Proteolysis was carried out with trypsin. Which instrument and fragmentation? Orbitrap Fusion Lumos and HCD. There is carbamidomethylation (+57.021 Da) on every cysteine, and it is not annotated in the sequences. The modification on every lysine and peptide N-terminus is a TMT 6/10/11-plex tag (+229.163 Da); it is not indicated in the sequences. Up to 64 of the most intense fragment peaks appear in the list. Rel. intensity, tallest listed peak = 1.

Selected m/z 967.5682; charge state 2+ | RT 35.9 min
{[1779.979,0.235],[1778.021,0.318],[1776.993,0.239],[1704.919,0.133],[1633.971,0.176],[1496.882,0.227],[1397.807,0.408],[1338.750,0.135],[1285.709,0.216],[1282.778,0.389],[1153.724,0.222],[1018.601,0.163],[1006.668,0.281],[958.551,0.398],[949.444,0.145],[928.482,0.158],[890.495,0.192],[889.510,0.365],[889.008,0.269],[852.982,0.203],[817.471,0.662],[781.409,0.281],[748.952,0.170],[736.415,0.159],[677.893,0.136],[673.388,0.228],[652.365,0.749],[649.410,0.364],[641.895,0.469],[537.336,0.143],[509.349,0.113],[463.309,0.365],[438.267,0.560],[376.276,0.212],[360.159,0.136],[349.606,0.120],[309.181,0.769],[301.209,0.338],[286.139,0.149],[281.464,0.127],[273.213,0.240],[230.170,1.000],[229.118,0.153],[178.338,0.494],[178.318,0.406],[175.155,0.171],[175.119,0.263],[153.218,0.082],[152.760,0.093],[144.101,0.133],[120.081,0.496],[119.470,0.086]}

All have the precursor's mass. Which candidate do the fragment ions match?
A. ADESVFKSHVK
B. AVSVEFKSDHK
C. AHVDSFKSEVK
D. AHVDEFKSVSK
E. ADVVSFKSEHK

Which one? D, AHVDEFKSVSK.

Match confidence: 99%
Identified fragments:
mz,ion
120.081,imm F
230.170,cleaved tag
273.213,a1
301.209,b1
376.276,y1
438.267,b2
463.309,y2
509.349,a3
537.336,b3
641.895,y7(2+)
649.410,y4
652.365,b4
677.893,b8-H2O(2+)
736.415,b9(2+)
748.952,y9(2+)
781.409,b5
817.471,y10(2+)
928.482,b6
958.551,prec-H2O(2+)
1006.668,y5
1153.724,y6
1282.778,y7
1397.807,y8
1496.882,y9